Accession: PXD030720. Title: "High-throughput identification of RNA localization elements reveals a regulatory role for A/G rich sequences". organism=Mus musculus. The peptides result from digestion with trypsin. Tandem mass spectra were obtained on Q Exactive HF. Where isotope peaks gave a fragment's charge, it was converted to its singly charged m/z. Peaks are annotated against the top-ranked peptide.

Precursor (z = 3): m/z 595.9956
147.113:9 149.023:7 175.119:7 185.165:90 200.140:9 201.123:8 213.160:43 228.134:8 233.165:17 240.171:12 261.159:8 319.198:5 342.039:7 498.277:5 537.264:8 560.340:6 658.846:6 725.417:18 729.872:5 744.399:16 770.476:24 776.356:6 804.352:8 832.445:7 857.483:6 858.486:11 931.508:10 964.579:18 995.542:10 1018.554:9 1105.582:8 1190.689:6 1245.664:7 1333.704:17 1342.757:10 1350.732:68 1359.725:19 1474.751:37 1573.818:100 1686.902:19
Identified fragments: 147.113 -> y1 +K; 319.198 -> y3 +TA; 560.340 -> y5 +IQ; 770.476 -> y7 +PL; 1018.554 -> y9 +PE(+21.98); 1359.725 -> y12 +INN; 1474.751 -> y13 +D; 1573.818 -> y14 +V; 1686.902 -> y15 +L; 213.160 -> b2 +VL; 200.140 -> y2-H2O; 201.123 -> y2-NH3; 185.165 -> a2; 228.134 -> int. IN
What it could be:
1) VLVDINNPEPLIQTAK, carrying a sodium ion in place of a proton (+21.982 Da) at an undetermined site (prob. 0.90)
Protein match: T-complex protein 1 subunit epsilon (Cct5, P80316) | Location: 155-170 | Species: Mus musculus